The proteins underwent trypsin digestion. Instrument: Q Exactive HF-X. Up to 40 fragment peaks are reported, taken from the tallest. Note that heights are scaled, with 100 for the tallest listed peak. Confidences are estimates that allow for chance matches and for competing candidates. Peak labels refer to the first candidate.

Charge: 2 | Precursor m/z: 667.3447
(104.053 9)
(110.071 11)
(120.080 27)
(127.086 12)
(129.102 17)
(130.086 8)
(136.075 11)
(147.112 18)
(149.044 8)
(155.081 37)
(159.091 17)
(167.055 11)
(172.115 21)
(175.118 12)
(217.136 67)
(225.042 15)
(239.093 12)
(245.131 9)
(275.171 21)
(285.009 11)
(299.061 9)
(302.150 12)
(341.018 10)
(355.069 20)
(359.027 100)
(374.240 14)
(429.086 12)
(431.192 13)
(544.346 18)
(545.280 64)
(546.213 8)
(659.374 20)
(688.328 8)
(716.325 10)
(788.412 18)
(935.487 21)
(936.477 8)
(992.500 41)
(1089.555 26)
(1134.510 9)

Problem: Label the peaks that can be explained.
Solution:
217.136	a2
545.280	y11++
992.500	y10
155.081	internal PG
120.080	immonium F
1089.555	y11
275.171	y3
935.487	y9
659.374	y7
544.346	y6
788.412	y8
147.112	y1
129.102	y1-H2O
374.240	y4
431.192	internal PGFE
302.150	internal PGF
127.086	internal PG-CO
245.131	b2
104.053	immonium M
130.086	y1-NH3

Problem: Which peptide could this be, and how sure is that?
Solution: MIPGFEDGLVGAK
Conf.: 0.99

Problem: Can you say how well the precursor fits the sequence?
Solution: The theoretical value, m/z 667.3447, yields a relative error of +0.1 ppm.

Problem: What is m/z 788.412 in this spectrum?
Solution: The ion at m/z 788.412 is y8, corresponding to the last 8 residues (EDGLVGAK), charge 1+.

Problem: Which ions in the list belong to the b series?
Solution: b2.